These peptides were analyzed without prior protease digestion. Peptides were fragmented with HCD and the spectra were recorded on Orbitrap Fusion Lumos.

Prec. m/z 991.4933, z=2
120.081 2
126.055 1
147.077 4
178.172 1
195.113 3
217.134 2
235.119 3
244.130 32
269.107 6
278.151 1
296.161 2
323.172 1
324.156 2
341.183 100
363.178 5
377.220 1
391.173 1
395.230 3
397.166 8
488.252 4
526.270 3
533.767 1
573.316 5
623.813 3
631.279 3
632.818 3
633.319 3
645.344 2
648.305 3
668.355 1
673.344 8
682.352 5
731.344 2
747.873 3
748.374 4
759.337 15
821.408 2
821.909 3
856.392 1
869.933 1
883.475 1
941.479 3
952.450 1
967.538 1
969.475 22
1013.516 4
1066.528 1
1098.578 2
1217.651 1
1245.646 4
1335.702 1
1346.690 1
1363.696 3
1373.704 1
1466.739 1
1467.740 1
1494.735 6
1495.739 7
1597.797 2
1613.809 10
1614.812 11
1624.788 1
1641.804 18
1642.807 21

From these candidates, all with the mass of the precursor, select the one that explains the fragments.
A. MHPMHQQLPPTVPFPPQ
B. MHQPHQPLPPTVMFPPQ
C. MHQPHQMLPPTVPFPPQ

B
Matched b and y ions by option: 10 for A, 21 for B and 13 for C.

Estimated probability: 99%
Peak identities:
120.08	imm(F)
147.08	y1
195.11	internal PP
235.12	internal PH
244.13	y2
269.11	b2
278.15	internal PPT-H2O
296.16	internal PPT
323.17	y3-H2O
324.16	y3-NH3
341.18	y3
363.18	internal HQP
395.23	internal PPTV
397.17	b3
488.25	y4
526.27	internal PPTVM
533.77	b9++
573.32	internal PHQPL
623.81	b11-H2O++
631.28	b5
632.82	b11++
633.32	b11++ iso1
673.34	b12-H2O++
682.35	b12++
731.34	a6
747.87	b13++
748.37	b13++ iso1
759.34	b6
821.41	b14++
821.91	b14++ iso1
856.39	b7
869.93	b15++
941.48	a8
952.45	b8-NH3
969.48	b8
1013.52	y9
1066.53	b9
1335.70	a12
1363.70	b12
1466.74	a13
1467.74	a13 iso1
1494.74	b13
1495.74	b13 iso1
1613.81	a14
1614.81	a14 iso1
1624.79	b14-NH3
1641.80	b14
1642.81	b14 iso1